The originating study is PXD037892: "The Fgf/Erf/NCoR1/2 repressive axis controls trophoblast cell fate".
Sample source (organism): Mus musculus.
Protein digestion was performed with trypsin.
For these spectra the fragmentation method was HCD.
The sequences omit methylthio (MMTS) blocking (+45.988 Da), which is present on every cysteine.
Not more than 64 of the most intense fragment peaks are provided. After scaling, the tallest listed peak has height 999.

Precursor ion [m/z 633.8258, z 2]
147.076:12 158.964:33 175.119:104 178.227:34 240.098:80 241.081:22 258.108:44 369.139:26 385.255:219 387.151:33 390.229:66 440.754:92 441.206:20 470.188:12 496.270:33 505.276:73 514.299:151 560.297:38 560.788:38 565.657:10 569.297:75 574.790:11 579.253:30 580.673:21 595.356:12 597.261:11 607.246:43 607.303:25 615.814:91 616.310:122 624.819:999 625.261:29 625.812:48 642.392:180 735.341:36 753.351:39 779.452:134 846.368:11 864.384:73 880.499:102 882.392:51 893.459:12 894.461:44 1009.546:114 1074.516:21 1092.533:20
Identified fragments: 175.119 -> y1, 240.098 -> b2-18, 241.081 -> b2-17, 258.108 -> b2, 369.139 -> b3-18, 385.255 -> y3, 387.151 -> b3, 390.229 -> y6^2, 440.754 -> y7^2, 470.188 -> b4-18, 496.270 -> y8-18^2, 505.276 -> y8^2, 514.299 -> y4, 560.297 -> y9-18^2, 560.788 -> y9-17^2, 597.261 -> a5, 607.246 -> b5-18, 624.819 -> prec-18^2, 625.261 -> b5, 642.392 -> y5, 735.341 -> b6-18, 753.351 -> b6, 779.452 -> y6, 864.384 -> b7-18, 880.499 -> y7, 882.392 -> b7, 1009.546 -> y8, 1074.516 -> b9-18, 1092.533 -> b9
Shortlist:
1. EQETHKEPIR (confidence 99%)
Modifications: none; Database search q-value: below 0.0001; Source protein: Origin recognition complex subunit 1 (Orc1, Q9Z1N2); Order not fixed by the main ion series: E1-Q2, P8-I9